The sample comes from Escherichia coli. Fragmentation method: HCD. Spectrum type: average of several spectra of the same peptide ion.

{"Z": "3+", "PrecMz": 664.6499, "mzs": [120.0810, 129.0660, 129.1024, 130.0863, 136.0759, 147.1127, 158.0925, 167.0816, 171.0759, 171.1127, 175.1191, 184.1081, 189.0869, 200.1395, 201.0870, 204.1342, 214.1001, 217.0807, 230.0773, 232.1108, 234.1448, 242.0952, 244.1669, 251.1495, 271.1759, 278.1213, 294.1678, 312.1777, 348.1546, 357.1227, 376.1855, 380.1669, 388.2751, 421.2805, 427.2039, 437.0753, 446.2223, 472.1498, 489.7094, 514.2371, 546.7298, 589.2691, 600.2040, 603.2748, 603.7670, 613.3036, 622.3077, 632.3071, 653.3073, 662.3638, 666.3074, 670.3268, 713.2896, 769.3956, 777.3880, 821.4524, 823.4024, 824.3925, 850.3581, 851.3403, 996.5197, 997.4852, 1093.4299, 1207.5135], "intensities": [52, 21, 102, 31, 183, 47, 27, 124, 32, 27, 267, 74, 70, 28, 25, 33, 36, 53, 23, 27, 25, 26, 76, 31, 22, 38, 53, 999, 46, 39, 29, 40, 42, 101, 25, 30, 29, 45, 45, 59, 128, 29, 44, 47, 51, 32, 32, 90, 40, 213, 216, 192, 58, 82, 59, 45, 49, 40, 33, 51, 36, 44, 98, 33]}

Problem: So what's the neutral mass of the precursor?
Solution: Using (m/z − 1.00728) × 3, the mass is 1990.928 Da.

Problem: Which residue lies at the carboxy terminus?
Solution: R (arginine).

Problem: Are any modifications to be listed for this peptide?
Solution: Yes. Mods: deamidation on N15.

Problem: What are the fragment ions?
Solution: 175.1191 is y1 +R, 312.1777 is y2 +H, 427.2039 is y3 +N[Deamidated], 514.2371 is y4 +S, 613.3036 is y5 +V, 670.3268 is y6 +G, 769.3956 is y7 +V, 996.5197 is y9 +NL, 158.0925 is y1-NH3, 294.1678 is y2-H2O, 242.0952 is b2-H2O, 357.1227 is b3-NH3, 472.1498 is b4-NH3, 600.2040 is b5-H2O, 713.2896 is b6-H2O, 850.3581 is b7-H2O, 851.3403 is b7-NH3, 489.7094 is b8-H2O^2, 1093.4299 is b9-NH3, 546.7298 is b9-H2O^2, 603.2748 is b10-H2O^2, 603.7670 is b10-NH3^2, 232.1108 is a2, 230.0773 is internal ND, 251.1495 is internal IH, 380.1669 is internal HQN

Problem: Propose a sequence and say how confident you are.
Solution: QMNDEIHQNLVGVSN[Deamidated]HR [very high]

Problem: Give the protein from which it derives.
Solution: Pyruvate formate-lyase 1-activating enzyme (pflA, P0A9N4), residues 133 to 149.

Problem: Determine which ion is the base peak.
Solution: Peak at m/z 312.1777, assigned y2: the last 2 residues (HR), charge 1+.